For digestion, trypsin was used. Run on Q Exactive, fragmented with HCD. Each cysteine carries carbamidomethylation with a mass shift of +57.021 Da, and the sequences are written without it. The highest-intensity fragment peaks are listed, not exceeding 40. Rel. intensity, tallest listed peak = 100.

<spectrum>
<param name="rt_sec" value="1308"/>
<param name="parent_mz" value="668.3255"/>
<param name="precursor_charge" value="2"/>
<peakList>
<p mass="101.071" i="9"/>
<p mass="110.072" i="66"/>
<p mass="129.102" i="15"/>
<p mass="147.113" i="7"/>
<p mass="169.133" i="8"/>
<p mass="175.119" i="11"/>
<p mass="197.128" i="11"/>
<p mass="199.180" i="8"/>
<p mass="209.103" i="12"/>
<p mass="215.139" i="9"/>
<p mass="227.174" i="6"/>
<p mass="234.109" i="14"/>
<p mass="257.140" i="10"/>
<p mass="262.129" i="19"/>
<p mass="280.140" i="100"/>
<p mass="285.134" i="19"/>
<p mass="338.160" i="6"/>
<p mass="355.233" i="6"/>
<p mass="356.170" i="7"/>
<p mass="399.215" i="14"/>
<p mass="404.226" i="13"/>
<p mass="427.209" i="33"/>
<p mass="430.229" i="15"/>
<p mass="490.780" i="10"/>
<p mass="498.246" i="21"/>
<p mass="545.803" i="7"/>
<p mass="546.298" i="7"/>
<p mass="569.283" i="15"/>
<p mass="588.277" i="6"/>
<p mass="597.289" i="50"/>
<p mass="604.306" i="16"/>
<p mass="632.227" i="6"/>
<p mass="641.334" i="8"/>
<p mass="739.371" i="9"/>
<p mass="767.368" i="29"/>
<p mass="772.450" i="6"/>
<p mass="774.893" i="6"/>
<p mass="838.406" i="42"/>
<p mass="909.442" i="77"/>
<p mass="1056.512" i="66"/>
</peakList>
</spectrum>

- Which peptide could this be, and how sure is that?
  AAHFAAYAEAASR, high

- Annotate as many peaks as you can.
  y1+ 175.119
y4+ 404.226
y6+ 604.306
y7+ 767.368
y8+ 838.406
y9+ 909.442
y10+ 1056.512
y11++ 597.289
b3+ 280.140
b4+ 427.209
b5+ 498.246
b6+ 569.283
b3-H2O+ 262.129
a4+ 399.215
int(AH) 209.103
int(HF-CO) 257.140
int(HF) 285.134
int(AHF) 356.170
imm. H 110.072

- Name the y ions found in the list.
  y1, y4, y6, y7, y8, y9, y10 and y11.

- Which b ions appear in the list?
  b3, b4, b5 and b6.

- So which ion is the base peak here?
  m/z 280.140 corresponds to b3+, i.e. the first 3 residues (AAH), charge 1+.